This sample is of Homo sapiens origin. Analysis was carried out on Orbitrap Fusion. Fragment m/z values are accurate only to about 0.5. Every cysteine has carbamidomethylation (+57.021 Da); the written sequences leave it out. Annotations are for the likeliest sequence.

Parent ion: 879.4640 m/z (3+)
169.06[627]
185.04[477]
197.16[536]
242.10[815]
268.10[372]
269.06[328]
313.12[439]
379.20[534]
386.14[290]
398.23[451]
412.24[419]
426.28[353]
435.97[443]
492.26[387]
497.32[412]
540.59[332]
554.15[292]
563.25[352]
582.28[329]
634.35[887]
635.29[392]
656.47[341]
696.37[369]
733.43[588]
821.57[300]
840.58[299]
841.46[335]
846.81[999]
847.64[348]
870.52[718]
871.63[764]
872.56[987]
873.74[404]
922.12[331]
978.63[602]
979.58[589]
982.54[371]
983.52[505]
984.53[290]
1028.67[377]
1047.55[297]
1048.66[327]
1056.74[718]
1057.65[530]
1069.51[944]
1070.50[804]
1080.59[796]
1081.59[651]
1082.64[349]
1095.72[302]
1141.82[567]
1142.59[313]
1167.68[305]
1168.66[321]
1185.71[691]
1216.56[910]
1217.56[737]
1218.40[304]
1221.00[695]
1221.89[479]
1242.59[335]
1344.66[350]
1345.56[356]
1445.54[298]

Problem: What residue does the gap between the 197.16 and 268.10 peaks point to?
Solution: The difference is 70.94, which corresponds to alanine (A), residue mass 71.04.

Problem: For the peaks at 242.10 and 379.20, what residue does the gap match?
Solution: Observed difference: 137.10. Matching residue: histidine (H). Residue mass: 137.06.

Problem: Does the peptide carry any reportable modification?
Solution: Yep: a heavy SILAC label on R27.

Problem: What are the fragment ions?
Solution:
| m/z | ion |
|---|---|
| 634.35 | y6 |
| 242.10 | y2 |
| 1080.59 | y10 |
| 870.52 | y8 |
| 1056.74 | y21++ |
| 1221.00 | y25++ |
| 1081.59 | y10 isotope |
| 169.06 | a2 |
| 978.63 | y19++ |
| 733.43 | y7 |
| 1141.82 | y23++ |
| 197.16 | b2 |
| 379.20 | y3 |
| 983.52 | y9 |
| 185.04 | y1 |
| 412.24 | b5 |
| 635.29 | y6 isotope |
| 492.26 | y4 |
| 268.10 | b3 |
| 563.25 | y5 |
| 656.47 | y13++ |
| 582.28 | b7 |
| 1167.68 | y11 |
| 821.57 | y16++ |
| 840.58 | y26-H2O+++ |
| 1047.55 | y21-H2O++ |
| 984.53 | y9 isotope |

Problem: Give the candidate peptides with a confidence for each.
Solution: VPASGLGVNVTSQDGSSPLHVAALHGR[+10.0083], probability 99%

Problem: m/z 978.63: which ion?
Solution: The annotation at m/z 978.63 is y19++, which stands for the last 19 residues (NVTSQDGSSPLHVAALHGR), charge 2+.

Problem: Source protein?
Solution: Ankyrin repeat domain-containing protein 27 (ANKRD27, Q96NW4), residues 730 to 756.